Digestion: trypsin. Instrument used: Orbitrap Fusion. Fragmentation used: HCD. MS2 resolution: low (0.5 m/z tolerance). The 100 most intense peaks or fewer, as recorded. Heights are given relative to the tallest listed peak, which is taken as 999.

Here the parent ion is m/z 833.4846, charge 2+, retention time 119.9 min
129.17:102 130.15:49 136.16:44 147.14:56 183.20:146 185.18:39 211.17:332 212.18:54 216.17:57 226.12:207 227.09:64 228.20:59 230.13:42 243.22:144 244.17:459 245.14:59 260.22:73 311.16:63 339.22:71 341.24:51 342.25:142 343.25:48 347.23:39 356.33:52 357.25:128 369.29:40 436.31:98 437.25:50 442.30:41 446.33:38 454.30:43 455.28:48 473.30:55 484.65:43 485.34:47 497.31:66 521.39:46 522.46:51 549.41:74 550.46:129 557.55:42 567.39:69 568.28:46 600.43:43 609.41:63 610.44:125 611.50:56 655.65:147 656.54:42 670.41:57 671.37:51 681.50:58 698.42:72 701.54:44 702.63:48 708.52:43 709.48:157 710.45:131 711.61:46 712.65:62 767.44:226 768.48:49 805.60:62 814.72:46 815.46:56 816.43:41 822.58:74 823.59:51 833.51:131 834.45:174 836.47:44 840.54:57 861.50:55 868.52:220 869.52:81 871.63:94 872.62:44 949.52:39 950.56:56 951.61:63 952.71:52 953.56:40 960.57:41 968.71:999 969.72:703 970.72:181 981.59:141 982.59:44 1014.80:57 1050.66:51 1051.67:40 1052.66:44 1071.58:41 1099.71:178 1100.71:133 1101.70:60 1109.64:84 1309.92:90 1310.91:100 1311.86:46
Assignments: 129.17 is y1-H2O, 147.14 is y1, 216.17 is a2, 226.12 is b2-H2O, 243.22 is y2-NH3, 244.17 is b2, 260.22 is y2, 339.22 is b3-H2O, 342.25 is y3-NH3, 357.25 is b3, 436.31 is b4-H2O or y8²⁺, 549.41 is b5-H2O, 550.46 is b5-NH3 or y10²⁺, 567.39 is b5, 600.43 is y5, 655.65 is y12²⁺, 670.41 is a6, 681.50 is b6-NH3, 698.42 is b6, 701.54 is y6, 767.44 is a7, 814.72 is y7, 871.63 is y8, 872.62 is y8 M+1, 951.61 is y9-NH3, 968.71 is y9, 969.72 is y9 M+1, 1099.71 is y10, 1100.71 is y10 M+1, 1309.92 is y12
Interpretation: ENLPLMPGLTQLVLK (firm, 99%)
Modifications: none; Precursor mass error: +0.7 ppm; Matched intensity: 50%; Bond coverage: 10 of 14; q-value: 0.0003; Measured neutral mass: 1664.955 Da; Residues whose order the peaks leave open: E1-N2, P4-L5, Q11-V13